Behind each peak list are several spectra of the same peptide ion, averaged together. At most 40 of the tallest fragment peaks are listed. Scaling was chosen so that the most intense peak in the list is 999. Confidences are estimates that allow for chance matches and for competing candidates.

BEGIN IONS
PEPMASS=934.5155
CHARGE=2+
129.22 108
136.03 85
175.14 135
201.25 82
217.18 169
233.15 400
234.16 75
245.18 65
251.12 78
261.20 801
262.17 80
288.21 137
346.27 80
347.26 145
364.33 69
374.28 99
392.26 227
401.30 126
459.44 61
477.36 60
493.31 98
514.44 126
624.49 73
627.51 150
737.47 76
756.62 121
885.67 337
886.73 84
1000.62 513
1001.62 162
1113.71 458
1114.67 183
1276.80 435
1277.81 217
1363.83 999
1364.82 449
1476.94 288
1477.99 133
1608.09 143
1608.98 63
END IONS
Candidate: LFMISYLDEEILIIR [confident, 99%]
Molecular formula: C88H142N18O24S | Calculated monoisotopic mass: 1867.0165 Da | Matched intensity: 86% | Cleavages seen: 13 of 14
Explained peaks:
y1: 175.14
y2: 288.21
y3: 401.30
y4: 514.44
y5: 627.51
y6: 756.62
y7: 885.67
y8: 1000.62
y9: 1113.71
y10: 1276.80
y11: 1363.83
y12: 1476.94
y13: 1608.09
b2: 261.20
b3: 392.26
b3-H2O: 374.28
b6-H2O: 737.47
a2: 233.15
a3: 364.33
a4: 477.36
Imm-Y: 136.03
y7 iso1: 886.73
y8 iso1: 1001.62
y9 iso1: 1114.67
y10 iso1: 1277.81
y11 iso1: 1364.82
y12 iso1: 1477.99
y13 iso1: 1608.98

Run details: Material from Zea mays was analysed. Fragmented by HCD. Fragments were measured at unit resolution, so match them within 0.5 m/z.